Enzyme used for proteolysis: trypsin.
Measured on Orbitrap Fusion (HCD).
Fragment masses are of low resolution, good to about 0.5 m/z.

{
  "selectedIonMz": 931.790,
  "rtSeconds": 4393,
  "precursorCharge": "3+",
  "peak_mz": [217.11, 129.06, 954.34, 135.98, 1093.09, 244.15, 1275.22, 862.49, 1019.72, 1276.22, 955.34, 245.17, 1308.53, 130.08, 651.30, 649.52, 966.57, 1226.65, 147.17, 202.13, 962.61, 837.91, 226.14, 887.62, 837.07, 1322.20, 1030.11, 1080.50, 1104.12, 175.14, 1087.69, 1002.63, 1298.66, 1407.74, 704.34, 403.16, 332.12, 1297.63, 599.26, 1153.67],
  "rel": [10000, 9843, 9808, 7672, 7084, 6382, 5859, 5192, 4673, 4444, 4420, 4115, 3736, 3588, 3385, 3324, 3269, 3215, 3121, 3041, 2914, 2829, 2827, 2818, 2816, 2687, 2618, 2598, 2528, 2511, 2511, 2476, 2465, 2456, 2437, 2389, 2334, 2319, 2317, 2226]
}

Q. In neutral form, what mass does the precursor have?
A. The calculation (m/z − 1.00728) × 3 returns 2792.348 Da.

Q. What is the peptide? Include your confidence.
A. MISNYFNSLSASAVEVNTVDKYQGR
ID confidence: 99%

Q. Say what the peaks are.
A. 135.98 (Y immonium), 175.14 (y1), 217.11 (a2), 332.12 (b3), 649.52 (b12-H2O^2), 651.30 (y5), 704.34 (y12^2), 862.49 (y16^2), 962.61 (y18^2), 966.57 (y8), 1019.72 (y19^2), 1080.50 (y9), 1093.09 (y20^2), 1275.22 (y23^2), 1297.63 (b12-H2O), 1298.66 (b12-NH3), 1308.53 (y11), 1407.74 (y12)

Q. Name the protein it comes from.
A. DNA replication ATP-dependent helicase/nuclease DNA2 (dna2, Q8QHA5), residues 949 to 973; number of other genes with the same peptide: 1.

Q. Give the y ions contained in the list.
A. y1, y5, y8, y9, y11, y12, y16, y18, y19, y20 and y23.

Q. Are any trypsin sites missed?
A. The peptide has 1, after K21.